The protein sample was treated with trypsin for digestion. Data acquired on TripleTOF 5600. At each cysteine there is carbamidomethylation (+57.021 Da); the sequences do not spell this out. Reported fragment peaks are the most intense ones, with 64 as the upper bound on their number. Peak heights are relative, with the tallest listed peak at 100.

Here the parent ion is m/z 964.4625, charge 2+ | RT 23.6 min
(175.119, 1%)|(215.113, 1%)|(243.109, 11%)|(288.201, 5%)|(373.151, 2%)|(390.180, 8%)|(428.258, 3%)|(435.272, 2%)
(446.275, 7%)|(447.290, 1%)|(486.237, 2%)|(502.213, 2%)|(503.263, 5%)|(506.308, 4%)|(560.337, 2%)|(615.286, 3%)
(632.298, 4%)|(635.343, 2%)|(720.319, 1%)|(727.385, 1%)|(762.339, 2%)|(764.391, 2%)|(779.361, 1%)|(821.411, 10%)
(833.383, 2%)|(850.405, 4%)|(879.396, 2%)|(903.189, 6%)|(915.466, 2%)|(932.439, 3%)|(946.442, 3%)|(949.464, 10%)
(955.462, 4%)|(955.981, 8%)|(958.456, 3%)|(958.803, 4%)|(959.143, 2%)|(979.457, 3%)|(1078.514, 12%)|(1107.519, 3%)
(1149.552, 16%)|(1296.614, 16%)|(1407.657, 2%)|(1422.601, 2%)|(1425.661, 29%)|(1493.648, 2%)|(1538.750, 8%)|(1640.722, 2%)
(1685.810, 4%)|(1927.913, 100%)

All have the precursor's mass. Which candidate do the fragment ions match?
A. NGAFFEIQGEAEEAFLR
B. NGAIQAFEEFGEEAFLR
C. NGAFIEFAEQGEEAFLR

C, sequence NGAFIEFAEQGEEAFLR. The b and y ions that match come to 15 for A, 13 for B and 25 for C.

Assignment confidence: 0.99
Fragment assignments: 175.119 = y(1) | 288.201 = y(2) | 435.272 = y(3) | 506.308 = y(4) | 635.343 = y(5) | 764.391 = y(6) | 821.411 = y(7) | 949.464 = y(8) | 1078.514 = y(9) | 1149.552 = y(10) | 1296.614 = y(11) | 1425.661 = y(12) | 1538.750 = y(13) | 1685.810 = y(14) | 243.109 = b(3) | 390.180 = b(4) | 503.263 = b(5) | 632.298 = b(6) | 779.361 = b(7) | 850.405 = b(8) | 979.457 = b(9) | 1107.519 = b(10) | 1422.601 = b(13) | 1493.648 = b(14) | 1640.722 = b(15) | 932.439 = y(8)-17 | 1407.657 = y(12)-18 | 373.151 = b(4)-17 | 486.237 = b(5)-17 | 615.286 = b(6)-17 | 762.339 = b(7)-17 | 833.383 = b(8)-17 | 215.113 = a(3) | 955.462 = precursor-18^2+ | 1927.913 = precursor